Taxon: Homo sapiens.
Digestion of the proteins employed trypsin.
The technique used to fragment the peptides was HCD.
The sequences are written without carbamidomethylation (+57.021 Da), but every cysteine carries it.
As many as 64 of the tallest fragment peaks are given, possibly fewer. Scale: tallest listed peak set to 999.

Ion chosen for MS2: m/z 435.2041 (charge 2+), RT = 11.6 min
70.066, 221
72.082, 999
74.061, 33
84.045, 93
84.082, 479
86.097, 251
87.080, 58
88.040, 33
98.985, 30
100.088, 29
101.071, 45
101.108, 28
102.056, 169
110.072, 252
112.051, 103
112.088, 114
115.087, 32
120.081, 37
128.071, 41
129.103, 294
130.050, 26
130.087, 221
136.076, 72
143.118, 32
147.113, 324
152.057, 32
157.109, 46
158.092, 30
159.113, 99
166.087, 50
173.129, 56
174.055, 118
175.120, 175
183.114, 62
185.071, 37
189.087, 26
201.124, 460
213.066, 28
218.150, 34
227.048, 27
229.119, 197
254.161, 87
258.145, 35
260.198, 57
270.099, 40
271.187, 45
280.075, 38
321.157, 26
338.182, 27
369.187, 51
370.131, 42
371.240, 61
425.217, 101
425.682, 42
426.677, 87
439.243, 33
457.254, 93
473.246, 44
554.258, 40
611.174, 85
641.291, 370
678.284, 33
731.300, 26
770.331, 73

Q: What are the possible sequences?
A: VESESYR
Reliability: almost certain

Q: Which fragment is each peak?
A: imm(V) 72.082; a_2+ 201.124; y_5+ 641.291; b_2+ 229.119; y_1+ 175.120; imm(E) 102.056; imm(R-NH3) 112.088; y_3+ 425.217; imm(E-H2O) 84.045; y_6+ 770.331; imm(Y) 136.076; y_1-H2O+ 157.109; y_4+ 554.258; y_1-NH3+ 158.092; y_2+ 338.182; y_2-NH3+ 321.157

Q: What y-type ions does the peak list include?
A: y1, y2, y3, y4, y5 and y6.

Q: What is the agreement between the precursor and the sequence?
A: Using the theoretical m/z of 435.2036, one obtains an error of +1.1 ppm.

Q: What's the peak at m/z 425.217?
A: Identity of m/z 425.217: y_3+ - the last 3 residues (SYR), charge 1+.

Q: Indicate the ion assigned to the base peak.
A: m/z 72.082: imm(V), the immonium ion of valine.